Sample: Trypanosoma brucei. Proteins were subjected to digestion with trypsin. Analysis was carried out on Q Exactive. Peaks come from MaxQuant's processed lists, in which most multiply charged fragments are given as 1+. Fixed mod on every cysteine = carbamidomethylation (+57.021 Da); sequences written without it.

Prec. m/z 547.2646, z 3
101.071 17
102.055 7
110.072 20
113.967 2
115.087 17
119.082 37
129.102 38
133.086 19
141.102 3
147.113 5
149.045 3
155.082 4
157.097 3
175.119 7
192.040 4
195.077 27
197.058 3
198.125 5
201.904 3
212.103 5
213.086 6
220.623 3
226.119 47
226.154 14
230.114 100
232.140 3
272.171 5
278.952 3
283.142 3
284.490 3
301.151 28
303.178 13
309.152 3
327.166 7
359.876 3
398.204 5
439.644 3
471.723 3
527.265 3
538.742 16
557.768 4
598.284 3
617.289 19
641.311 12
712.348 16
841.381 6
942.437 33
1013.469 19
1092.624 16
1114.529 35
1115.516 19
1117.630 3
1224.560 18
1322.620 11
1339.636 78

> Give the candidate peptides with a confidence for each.
TQAPQTATEANSHAGR
Match probability: 99%

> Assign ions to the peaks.
immonium Q: 101.071
immonium E: 102.055
immonium H: 110.072
y(1): 175.119
internal-PQ-CO: 198.125
b(2)-H2O: 212.103
b(2)-NH3: 213.086
y(4)++: 220.623
internal-PQ: 226.119
b(2): 230.114
y(2): 232.140
b(3)-H2O: 283.142
b(3): 301.151
y(3): 303.178
internal-PQT: 327.166
b(4): 398.204
y(9)++: 471.723
y(5): 527.265
y(11)++: 557.768
y(6): 641.311
y(7): 712.348
y(8): 841.381
y(9): 942.437
y(10): 1013.469
y(11): 1114.529
y(12)-H2O: 1224.560
y(13)-NH3: 1322.620
y(13): 1339.636

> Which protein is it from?
C2HC/C3H-type domain-containing protein (Tb11.01.8330, Q381C5), residues 28 to 43.

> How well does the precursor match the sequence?
The computed m/z is 547.2643; the error is therefore +0.6 ppm.

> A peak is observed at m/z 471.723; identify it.
m/z 471.723 is y(9)++: the last 9 residues (TEANSHAGR), charge 2+.

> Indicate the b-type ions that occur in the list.
b2, b3 and b4.